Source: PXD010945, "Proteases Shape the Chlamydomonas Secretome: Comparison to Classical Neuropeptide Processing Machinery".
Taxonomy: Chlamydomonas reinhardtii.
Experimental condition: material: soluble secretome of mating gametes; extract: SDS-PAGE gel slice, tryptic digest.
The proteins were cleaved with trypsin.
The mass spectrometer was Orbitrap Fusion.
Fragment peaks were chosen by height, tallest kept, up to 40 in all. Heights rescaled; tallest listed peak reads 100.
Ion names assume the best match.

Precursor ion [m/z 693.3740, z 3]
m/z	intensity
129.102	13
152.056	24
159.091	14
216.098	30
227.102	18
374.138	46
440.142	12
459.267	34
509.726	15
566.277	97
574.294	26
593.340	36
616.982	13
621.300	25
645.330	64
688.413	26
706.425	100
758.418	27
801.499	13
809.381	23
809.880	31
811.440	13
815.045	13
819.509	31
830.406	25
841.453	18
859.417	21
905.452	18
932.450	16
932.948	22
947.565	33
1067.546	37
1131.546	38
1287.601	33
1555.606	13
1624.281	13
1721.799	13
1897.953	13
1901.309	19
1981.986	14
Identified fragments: 706.425 b7; 566.277 y10 2+; 645.330 y6; 374.138 int. PEM[+15.9949]; 1131.546 y10; 1067.546 y10-CH4SO; 593.340 b6; 459.267 y4; 947.565 b9; 819.509 b8; 758.418 y7; 688.413 b7-H2O; 574.294 y5; 621.300 y11-H2O 2+; 905.452 y8; 227.102 int. PE; 841.453 y8-CH4SO; 801.499 b8-H2O
Best hit: IHTLAGLIQPEM[+15.9949]LADGQVR
Est. probability: 0.99
Lower-ranked matches: none in contention
Calculated mass: 2077.0990 Da
Intensity explained: 63%
Backbone bonds with an ion: 9 of 18
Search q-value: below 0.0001
Source protein: diaminopimelate epimerase (CHLRE_05g237400v5, A0A2K3DT07)
Protein positions: 132-150
Organism: Chlamydomonas reinhardtii
Stretches of unproven order: I1-G6, P10-E11, G16-R19